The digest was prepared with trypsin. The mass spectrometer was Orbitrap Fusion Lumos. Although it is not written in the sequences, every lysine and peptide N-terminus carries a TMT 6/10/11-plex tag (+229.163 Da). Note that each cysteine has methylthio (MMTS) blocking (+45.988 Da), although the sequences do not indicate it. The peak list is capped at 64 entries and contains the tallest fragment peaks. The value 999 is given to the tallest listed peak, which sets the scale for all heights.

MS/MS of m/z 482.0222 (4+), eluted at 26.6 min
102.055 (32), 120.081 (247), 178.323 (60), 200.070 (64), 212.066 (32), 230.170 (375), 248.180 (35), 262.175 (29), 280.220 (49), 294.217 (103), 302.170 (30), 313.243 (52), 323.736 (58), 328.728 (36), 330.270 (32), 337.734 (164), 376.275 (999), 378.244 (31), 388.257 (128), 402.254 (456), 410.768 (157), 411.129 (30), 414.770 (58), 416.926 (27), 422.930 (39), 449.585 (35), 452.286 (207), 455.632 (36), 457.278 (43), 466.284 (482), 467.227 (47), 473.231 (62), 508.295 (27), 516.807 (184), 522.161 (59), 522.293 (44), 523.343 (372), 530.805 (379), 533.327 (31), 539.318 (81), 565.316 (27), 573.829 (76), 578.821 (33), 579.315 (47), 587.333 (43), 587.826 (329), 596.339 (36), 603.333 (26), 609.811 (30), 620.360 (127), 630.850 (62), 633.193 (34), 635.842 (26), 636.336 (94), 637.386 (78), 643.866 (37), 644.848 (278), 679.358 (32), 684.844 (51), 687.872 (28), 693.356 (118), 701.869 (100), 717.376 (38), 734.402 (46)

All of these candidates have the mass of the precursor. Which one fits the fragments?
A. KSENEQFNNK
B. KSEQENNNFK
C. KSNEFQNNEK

The answer is B, KSEQENNNFK.

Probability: 99%
Explained peaks: [(102.055, "imm(E)"), (120.081, "imm(F)"), (230.170, "intact tag"), (262.175, "y2^2"), (294.217, "b1^2"), (328.728, "b2-H2O^2"), (337.734, "b2^2"), (376.275, "y1"), (402.254, "b3^2"), (457.278, "b4-H2O^2"), (466.284, "b4^2"), (522.293, "b5-NH3^2"), (523.343, "y2"), (530.805, "b5^2"), (578.821, "b6-H2O^2"), (579.315, "b6-NH3^2"), (587.826, "b6^2"), (620.360, "y3-NH3"), (635.842, "b7-H2O^2"), (636.336, "b7-NH3^2"), (637.386, "y3"), (644.848, "b7^2"), (693.356, "b8-NH3^2"), (701.869, "b8^2"), (734.402, "y4-NH3")]